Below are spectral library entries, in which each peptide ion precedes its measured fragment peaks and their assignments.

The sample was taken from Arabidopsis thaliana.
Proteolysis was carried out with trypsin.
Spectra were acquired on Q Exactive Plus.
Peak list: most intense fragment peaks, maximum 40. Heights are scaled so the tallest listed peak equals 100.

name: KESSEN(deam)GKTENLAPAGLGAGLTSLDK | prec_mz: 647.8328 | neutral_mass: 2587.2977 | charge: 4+
mz=226.118 intensity=38 ion=PAG internal;
mz=228.134 intensity=9 ion=NL internal;
mz=240.134 intensity=8 ion=b2-H2O;
mz=262.139 intensity=16 ion=y2;
mz=271.176 intensity=6;
mz=299.171 intensity=7 ion=NLA internal;
mz=311.206 intensity=12;
mz=339.201 intensity=7 ion=PAGL internal;
mz=375.223 intensity=10 ion=y3;
mz=417.198 intensity=5 ion=TSLD internal;
mz=422.231 intensity=7 ion=y9-H2O++;
mz=462.256 intensity=24 ion=y4;
mz=561.251 intensity=12 ion=b5;
mz=563.304 intensity=54 ion=y5;
mz=600.336 intensity=16 ion=y13++;
mz=603.266 intensity=14 ion=b11++;
mz=651.299 intensity=6 ion=b12-NH3++;
mz=659.810 intensity=14 ion=b12++;
mz=676.276 intensity=14 ion=b6;
mz=676.387 intensity=17 ion=y6;
mz=681.330 intensity=11;
mz=686.320 intensity=8 ion=b13-H2O++;
mz=686.817 intensity=19 ion=b13-NH3++;
mz=695.327 intensity=47 ion=b13++;
mz=715.392 intensity=6 ion=y7-H2O;
mz=733.409 intensity=100 ion=y7;
mz=772.367 intensity=7;
mz=779.373 intensity=7 ion=b15++;
mz=793.885 intensity=11;
mz=798.880 intensity=9 ion=b16-H2O++;
mz=799.374 intensity=15 ion=b16-NH3++;
mz=804.447 intensity=25 ion=y8;
mz=807.883 intensity=81 ion=b16++;
mz=861.468 intensity=88 ion=y9;
mz=864.423 intensity=8 ion=b17++;
mz=892.935 intensity=14 ion=b18++;
mz=1031.573 intensity=15 ion=y11;
mz=1102.611 intensity=7 ion=y12;
mz=1199.665 intensity=14 ion=y13;
mz=1389.652 intensity=12 ion=b13
$$$$
Confidence: 0.95